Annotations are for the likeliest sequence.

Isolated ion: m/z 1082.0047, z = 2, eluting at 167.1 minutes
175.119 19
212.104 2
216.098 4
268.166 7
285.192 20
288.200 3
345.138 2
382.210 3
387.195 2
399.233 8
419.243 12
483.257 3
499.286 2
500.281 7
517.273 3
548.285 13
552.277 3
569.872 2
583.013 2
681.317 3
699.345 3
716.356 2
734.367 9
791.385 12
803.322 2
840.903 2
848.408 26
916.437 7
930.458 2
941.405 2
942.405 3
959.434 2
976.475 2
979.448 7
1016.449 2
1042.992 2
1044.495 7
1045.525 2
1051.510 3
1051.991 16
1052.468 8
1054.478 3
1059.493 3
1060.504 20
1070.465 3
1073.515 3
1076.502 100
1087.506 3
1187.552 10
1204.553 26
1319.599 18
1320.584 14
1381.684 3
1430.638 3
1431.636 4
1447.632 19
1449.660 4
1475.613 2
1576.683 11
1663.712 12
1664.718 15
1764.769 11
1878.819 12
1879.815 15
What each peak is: 175.119: y1 | 288.200: y2 | 419.243: y3 | 548.285: y4 | 734.367: y5 | 791.385: y6 | 848.408: y7 | 979.448: y8 | 1076.502: y9 | 1204.553: y10 | 1319.599: y11 | 1447.632: y12 | 1576.683: y13 | 1663.712: y14 | 1764.769: y15 | 1878.819: y16 | 285.192: b2 | 399.233: b3 | 500.281: b4 | 716.356: b6 | 959.434: b8 | 1087.506: b9 | 268.166: b2-NH3 | 382.210: b3-NH3 | 483.257: b4-NH3 | 942.405: b8-NH3 | 1070.465: b9-NH3 | 216.098: int NT | 345.138: int SEQ | 1664.718: y14 isotope | 1879.815: y16 isotope
Likeliest peptide: (carb)-LKNTSEQDQPMGGWEMIR
Match confidence: very strong
Formula: C90H143N27O31S2; Explained intensity: 73%; Source protein: Lamin-B1 (LMNB1, P20700)

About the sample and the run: Sample source (organism): Homo sapiens. Recorded for this sample: strain: LoVo. Proteins were proteolysed with trypsin. Spectra were acquired by HCD fragmentation.